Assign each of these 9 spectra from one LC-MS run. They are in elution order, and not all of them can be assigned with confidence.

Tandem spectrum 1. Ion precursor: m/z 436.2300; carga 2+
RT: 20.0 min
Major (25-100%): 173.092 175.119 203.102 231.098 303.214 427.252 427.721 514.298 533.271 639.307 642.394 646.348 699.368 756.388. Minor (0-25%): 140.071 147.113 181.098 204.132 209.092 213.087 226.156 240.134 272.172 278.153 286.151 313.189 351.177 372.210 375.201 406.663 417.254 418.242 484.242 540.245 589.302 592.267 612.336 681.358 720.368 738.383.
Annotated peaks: y2+ 173.092, precursor-NH3++ 427.721, b8+ 756.388, b7+ 699.368, b7-H2O+ 681.358, b6+ 612.336, b2+ 226.156, b8-H2O+ 738.383, internal-PPTTS 484.242
Top candidate: KPPTTSSGP (0.65)

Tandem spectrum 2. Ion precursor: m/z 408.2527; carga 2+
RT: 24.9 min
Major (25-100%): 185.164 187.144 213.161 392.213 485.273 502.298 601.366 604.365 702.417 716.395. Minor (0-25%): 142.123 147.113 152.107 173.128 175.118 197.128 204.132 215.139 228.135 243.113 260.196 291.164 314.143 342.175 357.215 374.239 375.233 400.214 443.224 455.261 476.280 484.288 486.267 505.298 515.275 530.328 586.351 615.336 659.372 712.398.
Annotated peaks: y5+ 601.366, y6+ 702.417, a2+ 187.144, y4+ 502.298, y4-NH3+ 485.273, y3+ 374.239, internal-VQN 342.175, y1+ 147.113, b2+ 215.139, y4-H2O+ 484.288, y2+ 260.196, y3-NH3+ 357.215, b2-H2O+ 197.128, internal-TVQN 443.224, internal-VQNL 455.261
Top candidate: LTVQNLK (0.98)
Modifications: none | Theoretical neutral mass: 814.4913 Da | Explained intensity: 43% | Cleavages seen: 6 of 6 | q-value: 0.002

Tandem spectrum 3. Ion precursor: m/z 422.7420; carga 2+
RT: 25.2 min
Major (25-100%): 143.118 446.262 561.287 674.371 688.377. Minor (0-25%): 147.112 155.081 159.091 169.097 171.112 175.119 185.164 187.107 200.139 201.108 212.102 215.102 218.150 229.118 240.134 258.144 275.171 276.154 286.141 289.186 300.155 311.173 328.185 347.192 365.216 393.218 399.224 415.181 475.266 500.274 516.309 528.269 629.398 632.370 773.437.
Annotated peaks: y6+ 674.371, a2+ 143.118, y5+ 561.287, y4+ 446.262, b2+ 171.112, y2+ 276.154, y1+ 147.112, y2-H2O+ 258.144, b4+ 399.224, internal-LD 229.118, internal-LDG 286.141, internal-DGLE 415.181, internal-GLE 300.155
Top candidate: GLLDGLEK (0.60); GIEVVEAK (0.25)
More than one sequence is compatible with the scan.

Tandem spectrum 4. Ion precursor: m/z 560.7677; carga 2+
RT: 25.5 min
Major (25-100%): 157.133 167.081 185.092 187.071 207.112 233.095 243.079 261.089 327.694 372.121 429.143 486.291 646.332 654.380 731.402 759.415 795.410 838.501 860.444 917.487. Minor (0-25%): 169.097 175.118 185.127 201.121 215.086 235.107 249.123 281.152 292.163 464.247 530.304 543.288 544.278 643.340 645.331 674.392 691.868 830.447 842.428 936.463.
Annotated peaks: y7+ 731.402, y8+ 860.444, a2+ 233.095, b2-H2O+ 243.079, internal-PS-H2O 167.081, b4-H2O+ 429.143, internal-PS 185.092, internal-EG 187.071, b2+ 261.089, b3-H2O+ 372.121, y5++ 281.152, y1+ 175.118, y5-H2O+ 543.288, y4+ 464.247, y8-H2O+ 842.428
Top candidate: EMEGLPSTTR (0.98)
Modifications: none | Theoretical neutral mass: 1119.5230 Da | Explained intensity: 47% | Cleavages seen: 5 of 9 | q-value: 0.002

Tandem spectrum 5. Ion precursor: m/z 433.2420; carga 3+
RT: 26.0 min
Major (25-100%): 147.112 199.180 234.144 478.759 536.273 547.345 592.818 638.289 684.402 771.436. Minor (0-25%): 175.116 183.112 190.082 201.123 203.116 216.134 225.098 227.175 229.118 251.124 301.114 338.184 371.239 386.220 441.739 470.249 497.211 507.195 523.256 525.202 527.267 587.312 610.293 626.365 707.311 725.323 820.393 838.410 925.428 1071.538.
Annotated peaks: -
Top candidate: no reliable match

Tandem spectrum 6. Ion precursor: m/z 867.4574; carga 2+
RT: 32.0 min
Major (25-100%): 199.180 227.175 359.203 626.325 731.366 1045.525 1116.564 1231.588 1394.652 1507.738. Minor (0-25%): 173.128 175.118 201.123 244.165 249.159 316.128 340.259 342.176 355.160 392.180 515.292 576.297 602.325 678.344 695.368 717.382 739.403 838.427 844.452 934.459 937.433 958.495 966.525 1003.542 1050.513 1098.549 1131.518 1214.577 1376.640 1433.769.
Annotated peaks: -
Top candidate: no confident match

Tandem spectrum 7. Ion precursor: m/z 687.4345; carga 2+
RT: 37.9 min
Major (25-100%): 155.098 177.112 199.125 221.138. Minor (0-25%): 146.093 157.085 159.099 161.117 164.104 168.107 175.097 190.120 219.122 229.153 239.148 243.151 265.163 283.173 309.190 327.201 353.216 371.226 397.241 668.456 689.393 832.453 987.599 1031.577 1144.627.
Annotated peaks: -
Top candidate: no peptide assigned

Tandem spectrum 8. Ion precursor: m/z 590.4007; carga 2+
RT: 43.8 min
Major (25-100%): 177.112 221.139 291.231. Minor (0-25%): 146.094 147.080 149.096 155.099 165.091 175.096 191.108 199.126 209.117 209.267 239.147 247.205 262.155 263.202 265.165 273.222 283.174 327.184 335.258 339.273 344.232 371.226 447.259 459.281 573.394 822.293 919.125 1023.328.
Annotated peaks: -
Top candidate: not identified

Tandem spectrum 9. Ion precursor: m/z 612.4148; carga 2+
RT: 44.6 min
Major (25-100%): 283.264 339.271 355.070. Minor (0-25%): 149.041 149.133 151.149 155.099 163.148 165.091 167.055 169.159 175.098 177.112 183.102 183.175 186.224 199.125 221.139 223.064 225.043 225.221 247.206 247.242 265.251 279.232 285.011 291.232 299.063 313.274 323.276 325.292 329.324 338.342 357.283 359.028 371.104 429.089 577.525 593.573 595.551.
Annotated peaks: -
Top candidate: no peptide assigned

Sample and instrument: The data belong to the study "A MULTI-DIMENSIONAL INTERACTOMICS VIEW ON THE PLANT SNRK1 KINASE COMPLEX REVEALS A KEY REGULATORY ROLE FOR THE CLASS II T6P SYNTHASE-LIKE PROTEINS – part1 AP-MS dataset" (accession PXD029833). Sample organism: Arabidopsis thaliana. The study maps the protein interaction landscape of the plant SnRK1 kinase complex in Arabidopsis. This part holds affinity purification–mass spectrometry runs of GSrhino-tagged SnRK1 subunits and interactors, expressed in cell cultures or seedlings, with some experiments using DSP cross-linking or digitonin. Proteins were subjected to digestion with trypsin.